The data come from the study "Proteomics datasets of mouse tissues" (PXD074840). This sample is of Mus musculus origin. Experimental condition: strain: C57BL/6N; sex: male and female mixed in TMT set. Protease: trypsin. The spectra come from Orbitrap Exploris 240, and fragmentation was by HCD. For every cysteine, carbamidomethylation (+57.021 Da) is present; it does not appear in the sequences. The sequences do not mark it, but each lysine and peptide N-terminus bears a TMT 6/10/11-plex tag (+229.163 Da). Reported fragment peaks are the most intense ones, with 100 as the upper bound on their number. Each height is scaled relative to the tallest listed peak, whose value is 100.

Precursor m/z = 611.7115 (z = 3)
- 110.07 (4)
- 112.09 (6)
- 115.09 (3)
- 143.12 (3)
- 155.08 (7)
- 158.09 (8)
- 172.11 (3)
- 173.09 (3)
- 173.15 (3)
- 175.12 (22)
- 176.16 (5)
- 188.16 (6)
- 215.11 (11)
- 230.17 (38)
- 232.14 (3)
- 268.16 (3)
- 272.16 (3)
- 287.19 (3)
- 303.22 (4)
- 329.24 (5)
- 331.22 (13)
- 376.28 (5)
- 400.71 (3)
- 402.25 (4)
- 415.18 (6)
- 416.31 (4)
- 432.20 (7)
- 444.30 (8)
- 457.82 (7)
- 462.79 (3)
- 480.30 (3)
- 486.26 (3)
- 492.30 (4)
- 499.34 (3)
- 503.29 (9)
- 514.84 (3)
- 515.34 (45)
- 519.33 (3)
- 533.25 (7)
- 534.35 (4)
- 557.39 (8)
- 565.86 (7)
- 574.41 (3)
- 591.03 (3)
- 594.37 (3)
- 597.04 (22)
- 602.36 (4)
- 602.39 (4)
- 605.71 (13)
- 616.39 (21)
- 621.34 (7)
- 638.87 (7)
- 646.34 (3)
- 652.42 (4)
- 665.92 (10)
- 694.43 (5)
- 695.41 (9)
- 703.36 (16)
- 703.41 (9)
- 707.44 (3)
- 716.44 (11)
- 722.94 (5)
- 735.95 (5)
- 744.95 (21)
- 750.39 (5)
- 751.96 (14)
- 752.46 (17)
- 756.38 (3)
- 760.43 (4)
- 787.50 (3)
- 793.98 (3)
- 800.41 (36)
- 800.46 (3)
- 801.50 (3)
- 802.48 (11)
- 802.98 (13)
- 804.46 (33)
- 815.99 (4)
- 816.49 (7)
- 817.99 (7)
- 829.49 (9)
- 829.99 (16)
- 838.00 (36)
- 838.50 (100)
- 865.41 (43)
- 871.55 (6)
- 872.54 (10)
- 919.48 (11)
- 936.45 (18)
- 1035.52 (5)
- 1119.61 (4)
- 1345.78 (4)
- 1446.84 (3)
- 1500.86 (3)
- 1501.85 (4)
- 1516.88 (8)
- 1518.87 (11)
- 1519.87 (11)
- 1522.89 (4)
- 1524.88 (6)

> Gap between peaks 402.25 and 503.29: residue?
The spacing of 101.04 matches threonine (T), whose residue mass is 101.05.

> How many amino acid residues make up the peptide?
Its length is 13 residues.

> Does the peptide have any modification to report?
Negative.

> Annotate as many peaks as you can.
b5^2 = 515.34 | whole tag = 230.17 | y8 = 804.46 | y1 = 175.12 | b7^2 = 616.39 | b10^2 = 744.95 | y12^2+i = 752.46 | y12^2 = 751.96 | b1 = 331.22 | precursor-H2O^3 = 605.71 | y9 = 919.48 | b9^2 = 716.44 | y2-NH3 = 215.11 | b8^2 = 665.92 | y11^2 = 695.41 | y5 = 503.29 | y7 = 703.41 | y1-NH3 = 158.09 | b2 = 444.30 | b3 = 557.39 | b6^2 = 565.86 | b4^2 = 457.82 | y10^2 = 638.87 | imm(R-NH3) = 112.09 | b10-H2O^2 = 735.95 | a1 = 303.22 | y6 = 602.36 | y4 = 402.25 | a2 = 416.31 | b11^2 = 801.50 | b9-H2O^2 = 707.44 | int. TGL = 272.16 | y5-NH3 = 486.26 | y2 = 232.14

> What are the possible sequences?
TLLKDTTVTGLGR
Reliability: 99%
Probable second peptide in the scan: VYEEDAVPGLTPCR (3+), giving y3 = 432.20 | b2 = 492.30 | y4 = 533.25 | b3 = 621.34 | y5 = 646.34 | y6 = 703.36 | b4 = 750.39 | y7 = 800.41 | b5 = 865.41 | b6 = 936.45 | b7 = 1035.52